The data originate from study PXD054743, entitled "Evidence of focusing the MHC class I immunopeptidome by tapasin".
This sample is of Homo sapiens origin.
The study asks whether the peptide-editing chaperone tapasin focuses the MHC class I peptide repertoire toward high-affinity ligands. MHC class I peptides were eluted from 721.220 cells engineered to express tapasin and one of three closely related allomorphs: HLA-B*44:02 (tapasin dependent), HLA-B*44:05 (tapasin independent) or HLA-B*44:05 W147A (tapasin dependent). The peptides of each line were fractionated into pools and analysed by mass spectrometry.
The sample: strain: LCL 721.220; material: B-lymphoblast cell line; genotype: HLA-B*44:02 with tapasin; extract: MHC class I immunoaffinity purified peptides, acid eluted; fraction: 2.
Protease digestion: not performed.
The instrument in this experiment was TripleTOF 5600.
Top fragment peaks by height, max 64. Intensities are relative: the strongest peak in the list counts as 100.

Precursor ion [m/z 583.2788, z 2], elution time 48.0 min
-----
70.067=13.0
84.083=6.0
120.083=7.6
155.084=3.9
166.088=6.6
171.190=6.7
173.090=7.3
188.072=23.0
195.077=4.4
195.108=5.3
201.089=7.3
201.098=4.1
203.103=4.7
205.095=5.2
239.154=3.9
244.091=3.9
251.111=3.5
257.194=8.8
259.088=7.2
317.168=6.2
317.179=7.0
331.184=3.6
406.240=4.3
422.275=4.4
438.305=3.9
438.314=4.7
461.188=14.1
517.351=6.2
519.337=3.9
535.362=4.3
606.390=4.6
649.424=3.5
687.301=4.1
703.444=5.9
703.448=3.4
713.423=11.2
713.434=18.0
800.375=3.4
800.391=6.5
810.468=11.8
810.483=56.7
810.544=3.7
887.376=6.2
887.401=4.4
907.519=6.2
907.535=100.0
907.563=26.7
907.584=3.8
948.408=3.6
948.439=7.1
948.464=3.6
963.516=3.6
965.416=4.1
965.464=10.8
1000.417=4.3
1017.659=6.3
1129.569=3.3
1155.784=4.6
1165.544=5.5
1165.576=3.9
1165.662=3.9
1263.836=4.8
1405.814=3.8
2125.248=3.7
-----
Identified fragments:
ion	m/z
immonium F	120.083
y1	166.088
a2	173.090
b2	201.089
b7	887.401
y7-NH3	948.439
y7	965.464
Hits:
  AEWDQKELF [85%]
Theoretical neutral mass: 1164.5451 Da | Precursor mass error: -1.8 ppm | Protein match: Isobutyryl-CoA dehydrogenase, mitochondrial (ACAD8, Q9UKU7) | Protein's organism: Homo sapiens | Neutral mass: 1164.543 Da